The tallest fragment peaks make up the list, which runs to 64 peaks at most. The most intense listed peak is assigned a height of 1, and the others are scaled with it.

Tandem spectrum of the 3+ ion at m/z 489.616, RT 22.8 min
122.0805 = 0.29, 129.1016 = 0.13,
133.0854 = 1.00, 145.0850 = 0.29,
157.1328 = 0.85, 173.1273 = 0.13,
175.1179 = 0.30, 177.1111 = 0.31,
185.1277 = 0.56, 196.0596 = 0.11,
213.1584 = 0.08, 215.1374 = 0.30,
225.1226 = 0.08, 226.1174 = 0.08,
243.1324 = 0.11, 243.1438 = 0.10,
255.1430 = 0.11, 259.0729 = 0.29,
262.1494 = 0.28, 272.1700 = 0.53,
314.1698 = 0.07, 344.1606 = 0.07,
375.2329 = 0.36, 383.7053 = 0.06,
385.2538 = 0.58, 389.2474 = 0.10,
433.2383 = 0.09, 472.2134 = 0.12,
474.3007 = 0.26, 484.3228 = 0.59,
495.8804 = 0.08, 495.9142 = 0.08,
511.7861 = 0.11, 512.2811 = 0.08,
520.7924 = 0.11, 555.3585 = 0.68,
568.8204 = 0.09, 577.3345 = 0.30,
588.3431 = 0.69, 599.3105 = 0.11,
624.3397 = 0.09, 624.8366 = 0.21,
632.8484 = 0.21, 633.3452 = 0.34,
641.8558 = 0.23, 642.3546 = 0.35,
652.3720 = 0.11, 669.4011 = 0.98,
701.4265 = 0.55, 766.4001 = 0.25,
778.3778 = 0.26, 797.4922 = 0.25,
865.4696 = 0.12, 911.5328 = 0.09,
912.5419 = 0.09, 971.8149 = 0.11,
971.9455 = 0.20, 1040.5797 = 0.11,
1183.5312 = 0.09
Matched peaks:
175.1179 y1
272.1700 y2
385.2538 y3
484.3228 y4
555.3585 y5
669.4011 y6
797.4922 y7
911.5328 y8
1040.5797 y9
520.7924 y9^2
577.3345 y10^2
641.8558 y11^2
185.1277 b2
314.1698 b3
255.1430 y2-17
652.3720 y6-17
511.7861 y9-18^2
512.2811 y9-17^2
568.8204 y10-17^2
632.8484 y11-18^2
633.3452 y11-17^2
157.1328 a2
213.1584 int VI
215.1374 int LE-28
225.1226 int LE-18
243.1324 int LE
243.1438 int NK
642.3546 y11^2 13C
912.5419 y8 13C
First choice: ALELENKNAVIPR [almost certain]
Mods: none; Formula: C64H111N19O20; Share of listed intensity explained: 55%; Bonds covered: 11 of 12; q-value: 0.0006; Protein match: Tetratricopeptide repeat protein (SS50377_12666, V6LRE4); Species: Spironucleus salmonicida; Residues the ladder does not order: A1-L2
Likely also present: EM(+15.99)INVLSR, charge 2, m/z 489.26; its peaks: y2 262.1494, y3 375.2329, y4 474.3007, y5 588.3431, y6 701.4265

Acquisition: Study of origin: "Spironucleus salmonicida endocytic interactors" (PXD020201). Source organism: Spironucleus salmonicida. Native anti-HA co-immunoprecipitation from wild-type and HA-CHC transgenic S. salmonicida trophozoites without cross-linking; SDS-PAGE, Instant blue staining, in-gel trypsin digestion; label-free LC-MS/MS on Orbitrap Fusion Lumos; Scaffold spectral-count filtering. Experimental condition: extract: native anti-HA co-immunoprecipitation eluate. Proteins were digested with trypsin. Instrument for these spectra: Orbitrap Fusion Lumos.